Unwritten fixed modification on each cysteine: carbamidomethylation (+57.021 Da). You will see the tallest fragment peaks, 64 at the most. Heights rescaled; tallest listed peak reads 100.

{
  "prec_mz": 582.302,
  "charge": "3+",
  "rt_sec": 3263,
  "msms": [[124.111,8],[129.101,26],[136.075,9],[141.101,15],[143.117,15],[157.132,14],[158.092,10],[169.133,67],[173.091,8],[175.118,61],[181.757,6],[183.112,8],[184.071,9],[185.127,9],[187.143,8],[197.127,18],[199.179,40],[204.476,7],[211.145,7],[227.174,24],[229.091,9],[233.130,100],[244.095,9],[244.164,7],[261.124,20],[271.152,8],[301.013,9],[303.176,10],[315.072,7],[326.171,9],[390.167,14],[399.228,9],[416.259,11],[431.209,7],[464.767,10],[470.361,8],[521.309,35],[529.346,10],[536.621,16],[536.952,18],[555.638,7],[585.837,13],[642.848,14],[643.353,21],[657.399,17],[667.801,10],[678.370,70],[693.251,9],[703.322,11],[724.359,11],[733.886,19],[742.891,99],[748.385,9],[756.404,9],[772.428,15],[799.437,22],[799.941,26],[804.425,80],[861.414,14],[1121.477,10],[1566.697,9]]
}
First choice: M[Oxidation]LEANELRDQLIQR
Est. probability: 0.99
PTMs: oxidation on M1
Chemical formula: C72H125N23O25S
Share of listed intensity explained: 57%
Backbone bonds with an ion: 12 of 13
Species: Nitrospira moscoviensis
Residues whose order the peaks leave open: N5-E6
Annotated peaks:
y1	175.118
y2	303.176
y3	416.259
y4	529.346
y5	657.399
y6	772.428
y7++	464.767
y8++	521.309
y10++	642.848
y11++	678.370
y12++	742.891
y13++	799.437
b2	261.124
b3	390.167
y1-NH3	158.092
y12-H2O++	733.886
b2-CH4SO	197.127
b3-CH4SO	326.171
a2	233.130
internal LI-CO	199.179
internal LI	227.174
y10++ isotope	643.353
y13++ isotope	799.941

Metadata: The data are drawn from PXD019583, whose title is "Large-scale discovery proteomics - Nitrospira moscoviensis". In terms of species, the sample is from Nitrospira moscoviensis. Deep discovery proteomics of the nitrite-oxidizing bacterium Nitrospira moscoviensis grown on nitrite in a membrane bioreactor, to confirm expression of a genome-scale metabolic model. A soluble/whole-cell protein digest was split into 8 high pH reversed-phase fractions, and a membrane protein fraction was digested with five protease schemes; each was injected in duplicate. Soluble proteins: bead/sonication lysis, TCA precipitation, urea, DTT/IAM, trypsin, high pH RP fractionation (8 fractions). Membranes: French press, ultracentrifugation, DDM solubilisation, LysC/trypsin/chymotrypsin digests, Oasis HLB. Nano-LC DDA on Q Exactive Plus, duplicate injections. Sample details: run type: fraction series; strain: M-1; genome: NZ_CP011801.1; material: cells; medium: NOB mineral salts medium with nitrite; setting: membrane bioreactor, steady state; extract: soluble protein fraction, high pH reversed-phase fractionated; fraction: high pH fraction 5. Peptides were produced with trypsin as the protease.